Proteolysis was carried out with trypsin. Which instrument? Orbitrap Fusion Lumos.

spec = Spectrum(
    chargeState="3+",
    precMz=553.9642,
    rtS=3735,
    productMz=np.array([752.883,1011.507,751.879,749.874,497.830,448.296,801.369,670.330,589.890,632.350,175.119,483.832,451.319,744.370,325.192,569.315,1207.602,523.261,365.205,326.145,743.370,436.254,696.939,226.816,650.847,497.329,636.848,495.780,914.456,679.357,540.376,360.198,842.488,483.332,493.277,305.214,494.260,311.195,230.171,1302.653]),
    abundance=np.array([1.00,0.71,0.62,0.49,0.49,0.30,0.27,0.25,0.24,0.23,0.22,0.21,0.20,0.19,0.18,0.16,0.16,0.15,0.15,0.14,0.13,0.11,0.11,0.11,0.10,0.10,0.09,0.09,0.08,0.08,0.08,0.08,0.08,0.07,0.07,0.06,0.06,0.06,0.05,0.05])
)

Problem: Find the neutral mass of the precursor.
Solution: Result 1658.871 Da; calc: (m/z − 1.00728) × 3.

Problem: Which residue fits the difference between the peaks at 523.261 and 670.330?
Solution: The spacing of 147.069 matches phenylalanine (F), whose residue mass is 147.068.

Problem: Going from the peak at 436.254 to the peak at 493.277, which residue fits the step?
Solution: The observed gap, 57.023, agrees with the residue mass of glycine (G), 57.021.

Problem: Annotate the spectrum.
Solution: 175.119 -> y1 +R; 360.198 -> y3 +GQ; 523.261 -> y4 +Y; 670.330 -> y5 +F; 801.369 -> y6 +M; 914.456 -> y7 +L; 1011.507 -> y8 +P; 436.254 -> b1 +(+304.21)-M; 493.277 -> b2 +G; 325.192 -> b3 2+ +R; 495.780 -> b6 2+ +PLM; 569.315 -> b7 2+ +F; 650.847 -> b8 2+ +Y; 679.357 -> b9 2+ +G; 1207.602 -> y10-NH3; 632.350 -> b3-NH3; 365.205 -> b4-NH3 2+; 842.488 -> b5-NH3; 305.214 -> intact tag

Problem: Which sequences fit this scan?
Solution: {"(+304.21)-MGRPLMFYGQR": "confident, 99%"}

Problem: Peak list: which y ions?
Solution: y1, y3, y4, y5, y6, y7 and y8.

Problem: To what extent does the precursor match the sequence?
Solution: The expected m/z is 553.9643, making the error -0.1 ppm.